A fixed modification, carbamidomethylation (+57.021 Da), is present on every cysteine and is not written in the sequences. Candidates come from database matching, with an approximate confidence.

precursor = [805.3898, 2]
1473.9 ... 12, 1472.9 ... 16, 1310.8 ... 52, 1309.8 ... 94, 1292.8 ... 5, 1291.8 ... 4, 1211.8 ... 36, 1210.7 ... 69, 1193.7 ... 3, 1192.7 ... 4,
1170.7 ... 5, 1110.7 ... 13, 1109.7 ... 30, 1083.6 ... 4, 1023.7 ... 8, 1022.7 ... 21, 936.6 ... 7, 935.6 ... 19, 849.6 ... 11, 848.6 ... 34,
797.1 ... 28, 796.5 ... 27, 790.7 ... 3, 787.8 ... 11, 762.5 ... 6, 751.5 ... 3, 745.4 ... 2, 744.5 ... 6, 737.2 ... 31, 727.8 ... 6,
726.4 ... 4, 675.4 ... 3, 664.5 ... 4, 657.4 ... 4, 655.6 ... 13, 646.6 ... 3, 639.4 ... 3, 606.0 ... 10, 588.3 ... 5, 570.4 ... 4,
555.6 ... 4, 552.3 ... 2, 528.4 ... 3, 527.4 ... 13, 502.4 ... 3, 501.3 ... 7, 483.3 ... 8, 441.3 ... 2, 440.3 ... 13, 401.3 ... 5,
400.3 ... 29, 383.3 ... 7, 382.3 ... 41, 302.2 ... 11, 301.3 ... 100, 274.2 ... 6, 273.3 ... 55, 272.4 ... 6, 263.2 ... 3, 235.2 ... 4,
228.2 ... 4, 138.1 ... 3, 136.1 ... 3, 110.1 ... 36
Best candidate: HYVTSSSPSHSPAPR
Certainty: 99%
Formula: C69H104N22O23; Explained intensity: 86%; Protein: Uncharacterized protein (TGME49_230850, A0A125YFA7); Protein positions: 208-222; Protein's organism: Toxoplasma gondii; Measured neutral mass: 1608.765 Da
Assigned peaks:
1473.9 ... 12 "y14 13C", 1472.9 ... 16 "y14", 1310.8 ... 52 "y13 13C", 1309.8 ... 94 "y13", 1292.8 ... 5 "y13-NH3", 1291.8 ... 4 "y13-H2O", 1211.8 ... 36 "y12 13C", 1210.7 ... 69 "y12", 1193.7 ... 3 "none", 1192.7 ... 4 "y12-H2O",
1170.7 ... 5 "b11", 1110.7 ... 13 "y11 13C", 1109.7 ... 30 "y11", 1083.6 ... 4 "b10", 1023.7 ... 8 "y10 13C", 1022.7 ... 21 "y10", 936.6 ... 7 "y9 13C", 935.6 ... 19 "y9", 849.6 ... 11 "y8 13C", 848.6 ... 34 "y8",
797.1 ... 28 "none", 796.5 ... 27 "precursor-H2O²⁺", 790.7 ... 3 "none", 787.8 ... 11 "none", 762.5 ... 6 "b7", 751.5 ... 3 "y7", 745.4 ... 2 "b7-H2O 13C", 744.5 ... 6 "b7-H2O", 737.2 ... 31 "y14²⁺", 727.8 ... 6 "none",
726.4 ... 4 "none", 675.4 ... 3 "b6", 664.5 ... 4 "y6", 657.4 ... 4 "b6-H2O", 655.6 ... 13 "y13²⁺", 646.6 ... 3 "none", 639.4 ... 3 "none", 606.0 ... 10 "y12²⁺", 588.3 ... 5 "b5", 570.4 ... 4 "b5-H2O",
555.6 ... 4 "y11²⁺", 552.3 ... 2 "none", 528.4 ... 3 "y5 13C", 527.4 ... 13 "y5", 502.4 ... 3 "b4 13C", 501.3 ... 7 "b4", 483.3 ... 8 "b4-H2O", 441.3 ... 2 "y4 13C", 440.3 ... 13 "y4", 401.3 ... 5 "b3 13C",
400.3 ... 29 "b3", 383.3 ... 7 "none", 382.3 ... 41 "b3-H2O", 302.2 ... 11 "none", 301.3 ... 100 "b2", 274.2 ... 6 "none", 273.3 ... 55 "a2", 272.4 ... 6 "y2", 263.2 ... 3 "none", 235.2 ... 4 "none",
228.2 ... 4 "none", 138.1 ... 3 "none", 136.1 ... 3 "Y immonium", 110.1 ... 36 "none"

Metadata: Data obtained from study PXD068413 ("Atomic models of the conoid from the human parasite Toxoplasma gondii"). The origin of the sample is Toxoplasma gondii. Enzymatic digestion was performed using trypsin. The peptides were measured on Orbitrap Eclipse. Fragment tolerance: 0.5 m/z.